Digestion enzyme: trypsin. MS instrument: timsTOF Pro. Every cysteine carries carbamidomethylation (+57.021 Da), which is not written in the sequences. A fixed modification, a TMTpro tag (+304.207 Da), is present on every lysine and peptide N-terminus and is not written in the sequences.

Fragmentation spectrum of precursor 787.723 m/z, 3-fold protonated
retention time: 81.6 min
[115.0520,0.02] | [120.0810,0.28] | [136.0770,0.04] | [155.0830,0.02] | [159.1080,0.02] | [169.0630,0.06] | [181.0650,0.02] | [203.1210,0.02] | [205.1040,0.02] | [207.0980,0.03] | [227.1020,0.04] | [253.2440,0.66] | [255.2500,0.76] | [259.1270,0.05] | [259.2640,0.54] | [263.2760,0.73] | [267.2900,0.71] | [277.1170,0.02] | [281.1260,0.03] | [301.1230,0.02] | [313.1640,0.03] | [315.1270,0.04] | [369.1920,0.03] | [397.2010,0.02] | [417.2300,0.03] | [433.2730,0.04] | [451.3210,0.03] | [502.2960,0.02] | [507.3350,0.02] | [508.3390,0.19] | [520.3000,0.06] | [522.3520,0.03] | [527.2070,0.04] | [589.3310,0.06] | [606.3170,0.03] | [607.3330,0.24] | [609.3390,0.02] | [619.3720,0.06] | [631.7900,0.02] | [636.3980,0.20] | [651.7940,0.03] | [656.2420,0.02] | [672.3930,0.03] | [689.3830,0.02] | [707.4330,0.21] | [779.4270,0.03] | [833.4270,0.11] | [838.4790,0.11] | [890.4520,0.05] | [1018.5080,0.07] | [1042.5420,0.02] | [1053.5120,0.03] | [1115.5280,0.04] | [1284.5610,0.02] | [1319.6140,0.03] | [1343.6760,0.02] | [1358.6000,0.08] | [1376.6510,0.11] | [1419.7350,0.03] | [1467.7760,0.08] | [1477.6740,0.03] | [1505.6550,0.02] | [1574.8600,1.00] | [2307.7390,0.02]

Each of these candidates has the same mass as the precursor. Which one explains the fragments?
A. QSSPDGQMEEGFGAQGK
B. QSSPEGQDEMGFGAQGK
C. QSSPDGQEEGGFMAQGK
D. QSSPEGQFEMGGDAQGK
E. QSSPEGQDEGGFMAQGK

E, i.e. QSSPEGQDEGGFMAQGK. b and y ions matched in the spectrum: 7 for A, 11 for B, 10 for C, 11 for D and 14 for E.

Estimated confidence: 99%
Fragment assignments: Imm-F at 120.0810 | b3+ at 607.3330 | y4+ at 707.4330 | y3+ at 636.3980 | y2+ at 508.3390 | b5+ at 833.4270 | y5+ at 838.4790 | b11+ at 1376.6510 | b11-H2O+ at 1358.6000 | b7+ at 1018.5080 | b3-H2O+ at 589.3310 | b2+ at 520.3000 | y3-NH3+ at 619.3720 | b6+ at 890.4520 | b8-H2O+ at 1115.5280 | b1+ at 433.2730 | PEGQD internal at 527.2070 | EGQ internal at 315.1270 | y1+ at 451.3210 | b10+ at 1319.6140 | y9-NH3++ at 606.3170 | b12-H2O+ at 1505.6550 | b2-H2O+ at 502.2960 | y10+ at 1343.6760